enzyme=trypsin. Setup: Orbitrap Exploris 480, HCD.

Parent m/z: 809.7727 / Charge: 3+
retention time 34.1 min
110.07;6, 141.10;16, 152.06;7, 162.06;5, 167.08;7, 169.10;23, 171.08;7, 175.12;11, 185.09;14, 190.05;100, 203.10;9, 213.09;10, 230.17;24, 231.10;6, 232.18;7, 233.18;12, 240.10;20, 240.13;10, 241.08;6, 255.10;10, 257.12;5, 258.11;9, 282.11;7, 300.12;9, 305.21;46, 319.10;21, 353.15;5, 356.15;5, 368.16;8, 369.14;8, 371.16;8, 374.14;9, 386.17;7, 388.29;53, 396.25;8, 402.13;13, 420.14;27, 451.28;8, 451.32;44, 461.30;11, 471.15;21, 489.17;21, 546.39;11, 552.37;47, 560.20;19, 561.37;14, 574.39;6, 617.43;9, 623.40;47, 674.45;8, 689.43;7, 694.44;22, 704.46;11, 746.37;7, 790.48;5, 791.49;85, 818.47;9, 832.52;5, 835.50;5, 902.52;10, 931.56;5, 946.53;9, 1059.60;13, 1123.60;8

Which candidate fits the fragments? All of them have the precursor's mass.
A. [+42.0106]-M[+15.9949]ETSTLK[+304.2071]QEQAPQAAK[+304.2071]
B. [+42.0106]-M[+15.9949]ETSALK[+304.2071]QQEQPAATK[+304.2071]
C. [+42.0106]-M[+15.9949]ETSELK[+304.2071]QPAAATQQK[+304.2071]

Option B: [+42.0106]-M[+15.9949]ETSALK[+304.2071]QQEQPAATK[+304.2071].

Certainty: 99%
Assigned peaks: y1 +K[+304.2071] at 451.32 | y2 +T at 552.37 | y3 +A at 623.40 | y4 +A at 694.44 | y5 +P at 791.49 | y5++ at 396.25 | b1 +[+42.0106]-M[+15.9949] at 190.05 | b2 +E at 319.10 | b3 +T at 420.14 | b7 at 1123.60 | y6-NH3 at 902.52 | y6-H2O++ at 451.28 | b2-CH4SO at 255.10 | b3-CH4SO at 356.15 | b3-H2O at 402.13 | b4-H2O at 489.17 | b5-H2O at 560.20 | b7-CH4SO at 1059.60 | b10-NH3++ at 746.37 | a1 at 162.06 | internal PA-CO at 141.10 | internal PA at 169.10 | internal ET-CO at 203.10 | internal ET-H2O at 213.09 | internal ET at 231.10 | internal QE-H2O at 240.10 | internal PAA at 240.13 | internal QQ at 257.12 | internal QE at 258.11 | internal QQE-H2O at 368.16 | internal QQE at 386.17 | internal LK[+304.2071] at 546.39 | internal K[+304.2071]Q at 561.37 | internal ALK[+304.2071] at 617.43 | internal LK[+304.2071]Q at 674.45 | internal K[+304.2071]QQ at 689.43 | internal SALK[+304.2071] at 704.46 | internal K[+304.2071]QQE at 818.47 | whole tag at 305.21